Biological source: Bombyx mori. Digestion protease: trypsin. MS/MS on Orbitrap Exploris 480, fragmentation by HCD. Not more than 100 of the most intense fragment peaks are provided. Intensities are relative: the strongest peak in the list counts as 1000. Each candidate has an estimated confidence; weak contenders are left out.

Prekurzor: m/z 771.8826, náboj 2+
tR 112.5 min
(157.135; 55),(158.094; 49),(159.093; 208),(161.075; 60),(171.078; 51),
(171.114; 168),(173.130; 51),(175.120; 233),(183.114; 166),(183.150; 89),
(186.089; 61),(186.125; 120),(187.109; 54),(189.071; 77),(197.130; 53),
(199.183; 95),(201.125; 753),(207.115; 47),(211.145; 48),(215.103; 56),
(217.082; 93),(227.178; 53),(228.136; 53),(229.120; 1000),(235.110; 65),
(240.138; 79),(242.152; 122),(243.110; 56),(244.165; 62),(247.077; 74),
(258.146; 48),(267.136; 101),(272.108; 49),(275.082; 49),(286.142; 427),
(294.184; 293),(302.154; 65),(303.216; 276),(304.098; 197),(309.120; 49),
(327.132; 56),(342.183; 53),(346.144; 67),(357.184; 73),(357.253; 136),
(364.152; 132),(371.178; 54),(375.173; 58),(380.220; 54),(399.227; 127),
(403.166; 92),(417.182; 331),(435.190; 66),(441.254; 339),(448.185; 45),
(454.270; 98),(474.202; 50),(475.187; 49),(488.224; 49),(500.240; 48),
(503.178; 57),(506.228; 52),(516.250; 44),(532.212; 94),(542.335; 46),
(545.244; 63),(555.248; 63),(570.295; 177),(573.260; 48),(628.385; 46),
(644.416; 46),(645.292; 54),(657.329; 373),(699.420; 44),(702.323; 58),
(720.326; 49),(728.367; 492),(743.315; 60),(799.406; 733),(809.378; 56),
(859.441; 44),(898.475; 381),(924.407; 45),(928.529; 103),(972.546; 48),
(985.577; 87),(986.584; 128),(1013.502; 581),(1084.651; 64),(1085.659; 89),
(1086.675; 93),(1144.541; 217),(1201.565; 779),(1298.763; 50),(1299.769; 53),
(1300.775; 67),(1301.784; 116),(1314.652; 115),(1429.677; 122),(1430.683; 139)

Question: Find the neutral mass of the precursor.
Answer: Multiplying (m/z − 1.00728) by 2 gives a neutral mass of 1541.751 Da.

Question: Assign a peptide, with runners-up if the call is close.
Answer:
1) IDIGMDVAASEFFK (prob. 99%)

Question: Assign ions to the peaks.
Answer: int GM-CO = 161.075, int IG = 171.114, int DV-CO = 187.109, int GM = 189.071, a2 = 201.125, int DV = 215.103, int SE = 217.082, b2 = 229.120, int VAA = 242.152, int MD = 247.077, int DIG = 286.142, y2 = 294.184, int IGM = 302.154, int GMD = 304.098, int MDV = 346.144, int SEF = 364.152, b4 = 399.227, int GMDV = 403.166, int DIGM = 417.182, int ASEF = 435.190, y3 = 441.254, y4 = 570.295, b6 = 645.292, y5 = 657.329, y6 = 728.367, y7 = 799.406, y8 = 898.475, y9 = 1013.502, y10 = 1144.541, y11 = 1201.565, y12 = 1314.652, y13 = 1429.677, y13 isotope = 1430.683

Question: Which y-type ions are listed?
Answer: y2, y3, y4, y5, y6, y7, y8, y9, y10, y11, y12 and y13.

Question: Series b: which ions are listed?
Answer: b2, b4 and b6.

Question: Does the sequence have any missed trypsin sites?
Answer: None.